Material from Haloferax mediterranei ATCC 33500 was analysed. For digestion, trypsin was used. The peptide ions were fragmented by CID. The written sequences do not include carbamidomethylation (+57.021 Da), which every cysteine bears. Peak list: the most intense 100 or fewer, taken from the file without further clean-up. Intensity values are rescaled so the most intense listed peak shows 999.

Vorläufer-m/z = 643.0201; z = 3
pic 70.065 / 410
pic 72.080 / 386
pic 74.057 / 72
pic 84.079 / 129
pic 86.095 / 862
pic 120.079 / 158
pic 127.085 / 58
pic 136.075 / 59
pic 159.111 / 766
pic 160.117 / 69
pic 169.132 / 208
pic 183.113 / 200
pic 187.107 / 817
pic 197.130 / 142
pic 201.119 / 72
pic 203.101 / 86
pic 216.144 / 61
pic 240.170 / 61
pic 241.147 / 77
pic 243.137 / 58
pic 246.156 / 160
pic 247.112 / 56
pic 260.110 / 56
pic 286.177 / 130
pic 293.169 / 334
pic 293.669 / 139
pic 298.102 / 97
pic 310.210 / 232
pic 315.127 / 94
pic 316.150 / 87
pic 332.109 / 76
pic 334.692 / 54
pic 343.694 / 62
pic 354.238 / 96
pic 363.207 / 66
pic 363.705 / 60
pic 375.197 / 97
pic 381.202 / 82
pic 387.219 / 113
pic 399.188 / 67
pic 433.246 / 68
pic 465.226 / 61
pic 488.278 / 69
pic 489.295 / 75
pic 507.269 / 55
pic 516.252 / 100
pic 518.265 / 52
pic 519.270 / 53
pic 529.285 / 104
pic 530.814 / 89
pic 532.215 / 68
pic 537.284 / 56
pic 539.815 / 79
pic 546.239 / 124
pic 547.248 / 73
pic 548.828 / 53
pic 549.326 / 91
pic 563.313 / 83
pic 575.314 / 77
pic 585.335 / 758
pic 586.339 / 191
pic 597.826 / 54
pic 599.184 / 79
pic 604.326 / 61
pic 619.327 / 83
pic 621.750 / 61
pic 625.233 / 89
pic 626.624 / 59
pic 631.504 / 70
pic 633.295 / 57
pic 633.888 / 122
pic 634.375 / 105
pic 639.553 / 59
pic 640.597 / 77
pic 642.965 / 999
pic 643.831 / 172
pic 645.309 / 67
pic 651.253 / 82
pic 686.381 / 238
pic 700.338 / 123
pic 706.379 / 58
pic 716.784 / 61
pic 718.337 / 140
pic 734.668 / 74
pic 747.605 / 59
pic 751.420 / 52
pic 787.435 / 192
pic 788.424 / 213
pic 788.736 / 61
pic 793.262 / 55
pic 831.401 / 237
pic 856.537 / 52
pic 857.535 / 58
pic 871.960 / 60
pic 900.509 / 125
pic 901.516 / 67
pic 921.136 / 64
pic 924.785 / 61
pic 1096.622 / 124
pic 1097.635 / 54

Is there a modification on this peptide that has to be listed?
No modification to report.

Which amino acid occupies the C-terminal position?
Residue: arginine (R).

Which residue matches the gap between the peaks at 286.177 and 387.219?
gap=101.042; residue=threonine (T); residue mass=101.048

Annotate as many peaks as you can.
imm. P at 70.065 | imm. V at 72.080 | imm. L/I at 86.095 | a2 at 159.111 | a2 M+1 at 160.117 | int. PV-CO at 169.132 | b2 at 187.107 | int. PV at 197.130 | int. TT at 203.101 | y2 at 246.156 | b3 at 286.177 | y5++ at 293.169 | y5++ M+1 at 293.669 | int. IPV at 310.210 | int. SDI at 316.150 | int. ESD at 332.109 | y6-H2O++ at 334.692 | y6++ at 343.694 | y3 at 375.197 | b4 at 387.219 | y4 at 488.278 | y10-H2O++ at 539.815 | y10++ at 548.828 | y5 at 585.335 | y5 M+1 at 586.339 | y6 at 686.381 | y13++ at 706.379 | b7 at 718.337 | y7 at 787.435 | b8 at 831.401 | y8 at 900.509 | y8 M+1 at 901.516 | y10 at 1096.622

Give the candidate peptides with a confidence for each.
SVVTESDIPVLTTPIEAR
Estimated confidence: very high

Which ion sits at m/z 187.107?
The peak at m/z 187.107 is assigned to b2, which represents the first 2 residues (SV), charge 1+.

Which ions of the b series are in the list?
b2, b3, b4, b7 and b8.

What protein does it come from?
Universal stress protein (uspA, I3R6W5), residues 125 to 142.